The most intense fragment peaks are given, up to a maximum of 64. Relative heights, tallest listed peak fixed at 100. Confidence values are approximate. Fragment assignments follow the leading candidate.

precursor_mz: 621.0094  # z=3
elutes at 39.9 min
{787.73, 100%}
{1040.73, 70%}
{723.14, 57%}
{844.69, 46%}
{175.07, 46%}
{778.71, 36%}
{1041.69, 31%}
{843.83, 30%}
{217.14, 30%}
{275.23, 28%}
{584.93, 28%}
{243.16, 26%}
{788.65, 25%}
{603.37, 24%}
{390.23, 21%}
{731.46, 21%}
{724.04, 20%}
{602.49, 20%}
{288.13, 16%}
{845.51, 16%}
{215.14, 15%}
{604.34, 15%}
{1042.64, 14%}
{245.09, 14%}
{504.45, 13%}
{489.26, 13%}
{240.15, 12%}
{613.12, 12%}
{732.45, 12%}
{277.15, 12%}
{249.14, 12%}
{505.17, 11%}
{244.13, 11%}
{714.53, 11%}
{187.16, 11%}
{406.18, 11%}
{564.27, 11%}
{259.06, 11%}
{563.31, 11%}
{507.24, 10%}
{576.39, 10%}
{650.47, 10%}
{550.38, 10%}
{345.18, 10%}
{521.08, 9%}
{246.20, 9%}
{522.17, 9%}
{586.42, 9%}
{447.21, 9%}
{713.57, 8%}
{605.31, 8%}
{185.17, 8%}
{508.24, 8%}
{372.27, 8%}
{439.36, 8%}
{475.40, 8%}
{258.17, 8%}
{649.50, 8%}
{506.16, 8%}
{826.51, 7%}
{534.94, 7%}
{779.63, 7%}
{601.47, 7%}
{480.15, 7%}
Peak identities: y2 +KK = 275.23; y3 +D = 390.23; y4 +V = 489.26; y5 +I = 602.49; y6 +E = 731.46; y9 +PVI = 1040.73; y9++ = 521.08; y10++ +K = 584.93; y11++ +E = 649.50; y12++ +F = 723.14; y13++ +E = 787.73; y14++ +I = 843.83; y14+++ = 563.31; b1 +[+43.0058]-M = 175.07; b2 +I = 288.13; b4 +EF = 564.27; y2-NH3 = 258.17; y3-H2O = 372.27; y7-H2O = 826.51; y13-H2O++ = 778.71; y6 13C = 732.45; y9 13C = 1041.69
Best hit: [+43.0058]-MIEFEKPVIEIVDKK [85%]
Chemical formula: C85H141N19O25S
Precursor mass error: -0.2 ppm
Matched intensity: 52%
Bonds covered: 11 of 14
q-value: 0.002
Neutral mass: 1860.006 Da
Order not shown by the fragments: P7-I9

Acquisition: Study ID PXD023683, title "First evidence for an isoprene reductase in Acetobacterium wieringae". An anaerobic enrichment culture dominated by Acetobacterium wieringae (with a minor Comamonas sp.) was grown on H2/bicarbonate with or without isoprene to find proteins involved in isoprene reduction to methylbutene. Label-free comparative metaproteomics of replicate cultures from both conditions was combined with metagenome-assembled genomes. Sample details: organism: enrichment culture (Acetobacterium wieringae and Comamonas sp.); material: cells; medium: H2/bicarbonate minimal medium; treatment: isoprene; time: 10 days. Proteins were cut into peptides with trypsin. Note that the data were acquired on Orbitrap Fusion Lumos with HCD fragmentation. Low-resolution MS/MS; allow 0.5 m/z on fragment masses.